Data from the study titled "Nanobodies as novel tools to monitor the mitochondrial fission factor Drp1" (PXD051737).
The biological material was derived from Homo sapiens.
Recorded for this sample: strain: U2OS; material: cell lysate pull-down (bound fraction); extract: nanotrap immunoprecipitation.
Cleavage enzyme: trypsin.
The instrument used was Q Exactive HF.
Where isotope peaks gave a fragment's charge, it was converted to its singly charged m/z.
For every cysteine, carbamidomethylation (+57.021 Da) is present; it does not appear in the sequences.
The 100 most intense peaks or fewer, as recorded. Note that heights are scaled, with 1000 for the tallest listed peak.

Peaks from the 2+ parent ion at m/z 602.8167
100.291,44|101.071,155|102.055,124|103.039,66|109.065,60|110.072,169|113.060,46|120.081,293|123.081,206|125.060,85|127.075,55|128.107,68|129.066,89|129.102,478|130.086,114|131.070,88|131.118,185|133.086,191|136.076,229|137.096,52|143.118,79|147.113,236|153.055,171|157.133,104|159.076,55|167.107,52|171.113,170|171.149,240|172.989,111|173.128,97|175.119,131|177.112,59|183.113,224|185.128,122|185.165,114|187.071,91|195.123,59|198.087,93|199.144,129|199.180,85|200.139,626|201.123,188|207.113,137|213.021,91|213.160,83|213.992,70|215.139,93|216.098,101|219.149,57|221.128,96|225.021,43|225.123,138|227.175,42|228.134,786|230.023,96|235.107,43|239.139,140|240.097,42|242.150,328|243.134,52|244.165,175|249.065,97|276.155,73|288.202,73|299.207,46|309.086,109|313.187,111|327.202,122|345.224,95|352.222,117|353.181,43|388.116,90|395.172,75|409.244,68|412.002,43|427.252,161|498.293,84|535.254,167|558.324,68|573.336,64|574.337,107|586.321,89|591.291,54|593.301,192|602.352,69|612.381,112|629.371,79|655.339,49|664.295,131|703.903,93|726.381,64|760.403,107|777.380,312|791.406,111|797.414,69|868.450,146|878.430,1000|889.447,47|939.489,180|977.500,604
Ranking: {"GAVVTLECVEK": "high"}
PTMs: only the fixed ones
Calculated mass: 1203.6169 Da
Precursor error: +1.6 ppm
Cleavages seen: 8 of 10
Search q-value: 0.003
Protein: Nitric oxide synthase-interacting protein (NOSIP, Q9Y314)
Residues: 243-253
Observed mass: 1203.619 Da
Residues whose order the peaks leave open: G1-A2, C8-V9
Peak annotations: 878.430 -> y7, 228.134 -> b3, 200.139 -> a3, 977.500 -> y8, 129.102 -> y1-H2O, 777.380 -> y6, 147.113 -> y1, 535.254 -> y4, 101.071 -> a2, 664.295 -> y5, 102.055 -> immonium E, 327.202 -> b4, 130.086 -> y1-NH3, 129.066 -> b2, 276.155 -> y2, 299.207 -> a4